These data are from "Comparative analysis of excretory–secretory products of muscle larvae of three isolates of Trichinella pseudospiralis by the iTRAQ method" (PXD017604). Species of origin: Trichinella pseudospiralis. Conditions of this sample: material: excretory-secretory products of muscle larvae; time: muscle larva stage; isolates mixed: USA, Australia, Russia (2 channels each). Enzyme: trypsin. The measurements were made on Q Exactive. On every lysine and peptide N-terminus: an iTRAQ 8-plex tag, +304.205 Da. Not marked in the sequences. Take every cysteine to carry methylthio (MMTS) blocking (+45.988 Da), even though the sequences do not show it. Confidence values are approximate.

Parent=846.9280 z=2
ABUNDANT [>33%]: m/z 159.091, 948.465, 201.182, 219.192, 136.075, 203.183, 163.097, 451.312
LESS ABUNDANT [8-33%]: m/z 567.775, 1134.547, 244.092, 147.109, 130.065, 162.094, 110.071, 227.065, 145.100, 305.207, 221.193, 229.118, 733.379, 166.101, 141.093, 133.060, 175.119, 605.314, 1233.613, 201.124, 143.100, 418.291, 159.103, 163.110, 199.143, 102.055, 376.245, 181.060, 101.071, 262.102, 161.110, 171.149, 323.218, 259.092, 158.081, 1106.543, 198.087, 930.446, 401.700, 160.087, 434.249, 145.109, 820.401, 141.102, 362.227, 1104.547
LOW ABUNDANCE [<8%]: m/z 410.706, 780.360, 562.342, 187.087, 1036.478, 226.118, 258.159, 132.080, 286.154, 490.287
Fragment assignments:
101.071 → immonium Q
102.055 → immonium E
133.060 → y1
159.091 → immonium W
244.092 → y2-H2O
262.102 → y2
376.245 → b1
490.287 → b2
605.314 → b3
733.379 → b4
820.401 → b5
930.446 → b6-H2O
948.465 → b6
1106.543 → a7
1134.547 → b7
1233.613 → b8
Match: ANDQSQWVVVEN
Certainty: very high
Mods: only the fixed ones
Elemental formula: C66[13C]7H113N20[15N]O25
Theoretical neutral mass: 1691.8422 Da
Explained intensity: 32%
Bond coverage: 10 of 11
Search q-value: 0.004
Observed mass: 1691.841 Da
Termini: one end was not made by the enzyme
Residues the ladder does not order: none